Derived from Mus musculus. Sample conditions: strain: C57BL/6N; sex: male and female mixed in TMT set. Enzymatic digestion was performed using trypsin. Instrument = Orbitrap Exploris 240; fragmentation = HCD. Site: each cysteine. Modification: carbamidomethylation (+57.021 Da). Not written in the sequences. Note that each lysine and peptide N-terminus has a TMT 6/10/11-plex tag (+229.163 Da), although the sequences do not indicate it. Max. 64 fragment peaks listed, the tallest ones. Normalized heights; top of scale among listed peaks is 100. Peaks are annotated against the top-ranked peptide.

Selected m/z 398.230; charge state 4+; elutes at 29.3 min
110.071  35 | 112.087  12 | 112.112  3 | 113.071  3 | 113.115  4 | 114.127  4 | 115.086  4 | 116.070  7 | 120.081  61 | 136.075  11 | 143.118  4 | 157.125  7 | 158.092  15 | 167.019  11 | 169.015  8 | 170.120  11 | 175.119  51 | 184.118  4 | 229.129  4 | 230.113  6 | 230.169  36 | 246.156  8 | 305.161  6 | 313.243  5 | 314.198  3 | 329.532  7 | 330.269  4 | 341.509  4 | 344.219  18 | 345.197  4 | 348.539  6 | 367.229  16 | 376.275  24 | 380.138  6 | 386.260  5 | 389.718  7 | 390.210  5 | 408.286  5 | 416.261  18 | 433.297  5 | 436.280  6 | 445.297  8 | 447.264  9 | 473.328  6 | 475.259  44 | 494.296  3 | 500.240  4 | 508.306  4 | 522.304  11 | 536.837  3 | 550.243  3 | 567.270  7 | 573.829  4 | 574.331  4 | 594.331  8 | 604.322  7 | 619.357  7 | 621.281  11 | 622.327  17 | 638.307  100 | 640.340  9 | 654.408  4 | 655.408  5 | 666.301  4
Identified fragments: 110.071: immonium H | 112.087: immonium R-NH3 | 120.081: immonium F | 158.092: y(1)-NH3+ | 175.119: y(1)+ | 184.118: b(1)++ | 229.129: y(2)-NH3+ | 230.169: intact tag | 246.156: y(2)+ | 329.532: b(4)+++ | 348.539: b(5)+++ | 367.229: b(1)+ | 416.261: y(4)+ | 436.280: b(3)++ | 522.304: b(5)++ | 604.322: y(6)+
Assignment: HFKN(+0.98)GMAVAR
P(correct): 0.98
Formula: C65[13C]8H118N18[15N]2O17S
Monoisotopic mass: 1588.8914 Da
Matched intensity: 40%
Organism: Mus musculus
Precursor neutral mass: 1588.891 Da
Order taken from the database: F2-K3, A7-V8